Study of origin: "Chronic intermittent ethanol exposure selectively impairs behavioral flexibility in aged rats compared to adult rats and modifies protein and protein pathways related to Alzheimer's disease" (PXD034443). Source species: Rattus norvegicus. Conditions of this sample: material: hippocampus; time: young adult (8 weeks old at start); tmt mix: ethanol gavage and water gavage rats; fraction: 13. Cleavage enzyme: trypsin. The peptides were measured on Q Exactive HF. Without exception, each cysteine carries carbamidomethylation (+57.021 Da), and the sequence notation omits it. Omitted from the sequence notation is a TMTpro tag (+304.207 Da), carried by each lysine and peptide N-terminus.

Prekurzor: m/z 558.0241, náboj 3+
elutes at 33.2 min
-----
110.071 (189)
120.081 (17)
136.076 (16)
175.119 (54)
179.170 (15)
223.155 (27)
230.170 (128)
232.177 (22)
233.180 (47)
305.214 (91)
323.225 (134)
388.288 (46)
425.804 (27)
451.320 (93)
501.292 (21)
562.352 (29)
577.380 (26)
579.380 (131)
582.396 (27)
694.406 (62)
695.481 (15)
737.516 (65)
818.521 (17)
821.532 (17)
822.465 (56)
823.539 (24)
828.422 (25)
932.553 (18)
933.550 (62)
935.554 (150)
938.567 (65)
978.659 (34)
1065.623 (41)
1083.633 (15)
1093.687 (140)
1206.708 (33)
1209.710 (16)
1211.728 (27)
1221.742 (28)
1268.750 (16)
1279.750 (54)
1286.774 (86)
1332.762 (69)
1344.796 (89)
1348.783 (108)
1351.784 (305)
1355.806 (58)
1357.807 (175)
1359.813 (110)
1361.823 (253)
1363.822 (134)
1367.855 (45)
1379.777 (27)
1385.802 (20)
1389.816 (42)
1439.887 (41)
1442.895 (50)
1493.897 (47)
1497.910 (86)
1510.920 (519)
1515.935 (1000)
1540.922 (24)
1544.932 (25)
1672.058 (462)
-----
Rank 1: KLQDAGK - 90%
Modified residues: only the fixed ones | Molecular formula: C56[13C]21H133N13[15N]6O20 | Theoretical neutral mass: 1671.0501 Da | Precursor mass error: +0.2 ppm | Intensity explained: 23% | Bond coverage: 5 of 6 | From protein: RCG22566 (rCG_22566, A6INU6) | Location: 99-105 | Measured neutral mass: 1671.050 Da | Order taken from the database: A5-G6
Peak identities: 1672.058 (p), 935.554 (y6), 1093.687 (b4), 579.380 (y3), 451.320 (y1), 305.214 (tag ion), 737.516 (b1), 694.406 (y4), 822.465 (y5), 978.659 (b3), 562.352 (y3-NH3), 1221.742 (b6), 425.804 (b2²⁺)